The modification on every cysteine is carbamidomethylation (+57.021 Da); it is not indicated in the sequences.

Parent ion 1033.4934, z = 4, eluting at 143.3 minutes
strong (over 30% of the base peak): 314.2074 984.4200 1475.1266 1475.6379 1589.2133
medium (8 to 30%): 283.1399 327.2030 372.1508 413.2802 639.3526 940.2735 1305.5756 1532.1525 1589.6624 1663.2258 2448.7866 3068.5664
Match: SLLVNPALFLNPEDYNHLMGYDKPFTFDMEEVDEK
Estimated probability: 0.60
Precursor neutral mass: 4129.944 Da
Ion assignments:
| m/z | ion |
|---|---|
| 1475.1266 | y24++ |
| 1532.1525 | y25++ |
| 314.2074 | b3 |
| 413.2802 | b4 |
| 283.1399 | int NPA |
| 327.2030 | int LVN |
| 1475.6379 | y24++ isotope |

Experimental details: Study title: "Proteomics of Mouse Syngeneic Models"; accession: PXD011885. Organism(s): Mus musculus. Ten commonly used mouse syngeneic tumor models were characterised by proteomics, alongside genomics and transcriptomics, to compare them with human tumors for immuno-oncology model selection. Cells grown in vitro and tumors grown in immunocompetent strain-matched mice were split into membrane-enriched and soluble fractions. These runs are membrane fractions, one per model. Sample details: strain: 4T1; tumor type: breast cancer; extract: membrane-enriched fraction. Digestion enzyme: trypsin. Instrument used: Q Exactive. Fragmentation used: HCD.